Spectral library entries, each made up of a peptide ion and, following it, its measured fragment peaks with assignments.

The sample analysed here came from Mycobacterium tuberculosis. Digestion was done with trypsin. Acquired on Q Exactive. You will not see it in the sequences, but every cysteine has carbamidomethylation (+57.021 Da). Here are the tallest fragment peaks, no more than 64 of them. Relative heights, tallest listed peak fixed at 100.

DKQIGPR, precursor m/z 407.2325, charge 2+
158.0918|29[y1-NH3] 175.1182|100[y1] 209.0902|31 226.1184|54[b2-H2O] 244.1271|29[b2] 329.1903|75[y3]
372.1882|26[b3] 442.2742|76[y4] 570.3416|94[y5] 584.3395|24 588.3024|41 654.6664|25
685.3588|91
Reliability: firm, 98%

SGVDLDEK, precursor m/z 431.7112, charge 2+
100.6693|13 110.1285|14 120.0814|25 127.0868|17 129.1023|56[y1-H2O] 130.0858|18[y1-NH3]
145.0600|38[b2] 167.0555|18 175.1178|52 201.1226|20 208.9535|57 210.9489|42
215.2807|39 215.3078|32 225.0449|17 229.1301|16 258.1468|34[y2-H2O] 276.1537|36[y2]
307.9434|18 344.9773|19 359.0262|28 361.0292|100 391.1851|32[y3] 504.2708|27[y4]
619.2823|73[y5]
Reliability: firm, 99%

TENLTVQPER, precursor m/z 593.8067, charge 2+
140.0704|37 141.1012|20 147.1132|37 169.0981|31 175.1188|81[y1] 185.0935|22
200.1406|25 203.1037|90[a2] 204.1046|14[a2 isotope] 215.1388|33[LT internal] 218.1513|16 226.1184|20[QP internal]
231.0983|86[b2] 239.0956|31 240.1349|52 282.1830|18 285.0094|89 299.0617|37
304.9550|28 308.6239|17 325.2254|16 345.1432|42[b3] 355.0738|100 384.1877|23[y3-NH3]
401.2178|65[y3] 418.9911|18 529.2720|24[y4] 599.4418|16 628.3343|55[y5] 729.3871|94[y6]
730.3779|22 738.3898|26 835.4407|68 842.4581|34[y7] 956.5099|67[y8] 957.5270|20
Reliability: firm, 99%

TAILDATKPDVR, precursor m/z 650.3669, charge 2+
129.1023|13 145.0976|17[a2] 170.4969|9 173.0931|33[b2] 175.1204|25[y1] 215.2808|38
241.1524|12 274.1883|100[y2] 286.1785|19[b3] 304.9545|12 486.2766|11[y4] 715.4167|12[y6]
743.4115|10 786.4529|16[y7] 842.7980|10 901.4579|27 1014.5704|26[y9] 1026.5406|13[b10]
Reliability: firm, 99%

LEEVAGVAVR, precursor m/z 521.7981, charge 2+
105.4354|9 110.0716|14 122.0363|12 129.1025|12 136.0769|14 138.6573|9
144.0805|21 149.0438|21 150.0450|13 158.4551|10 167.0558|39 169.0531|14
175.1181|27[y1] 187.1432|13 201.1229|11 214.3447|42 215.1385|53[a2] 243.1349|34[b2]
281.0514|15 282.0506|11 283.0500|11 299.0615|80 301.0596|100 344.9779|11
346.9745|26 359.0268|12 361.0289|13 366.7370|9 372.1725|22[b3] 417.0366|22
501.3183|28[y5] 503.9678|9 572.3499|34[y6] 671.4171|13[y7] 730.3776|11 800.4660|35[y8]
1010.2832|10
Reliability: firm, 99%